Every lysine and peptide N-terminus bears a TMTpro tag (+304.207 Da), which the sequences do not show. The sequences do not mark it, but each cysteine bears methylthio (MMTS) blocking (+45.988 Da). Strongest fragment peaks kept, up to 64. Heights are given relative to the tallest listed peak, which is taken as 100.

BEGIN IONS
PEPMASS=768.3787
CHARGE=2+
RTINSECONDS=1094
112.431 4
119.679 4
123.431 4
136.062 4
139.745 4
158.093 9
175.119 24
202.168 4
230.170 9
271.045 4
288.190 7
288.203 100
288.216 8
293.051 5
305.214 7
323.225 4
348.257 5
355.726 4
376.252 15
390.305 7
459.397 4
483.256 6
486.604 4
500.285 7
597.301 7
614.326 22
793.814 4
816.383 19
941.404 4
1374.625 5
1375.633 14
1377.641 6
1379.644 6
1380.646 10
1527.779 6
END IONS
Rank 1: ATQDSDNPDLR
Assignment confidence: near certain
Molecular formula: C56[13C]7H103N17[15N]2O25 | Theoretical neutral mass: 1534.7548 Da | Matched intensity: 62% | Peptide ends: one end was not made by the enzyme | Order taken from the database: T2-D4, S5-D6, P8-D9
Peak labels: 175.119 = y1, 288.203 = y2, 500.285 = y4, 614.326 = y5, 816.383 = y7, 376.252 = b1, 158.093 = y1-NH3, 483.256 = y4-NH3, 597.301 = y5-NH3, 348.257 = a1, 305.214 = tag ion

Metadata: This one is from Homo sapiens. Proteolysis: trypsin. The measurements used Orbitrap Exploris 480 as the mass spectrometer and HCD for fragmentation.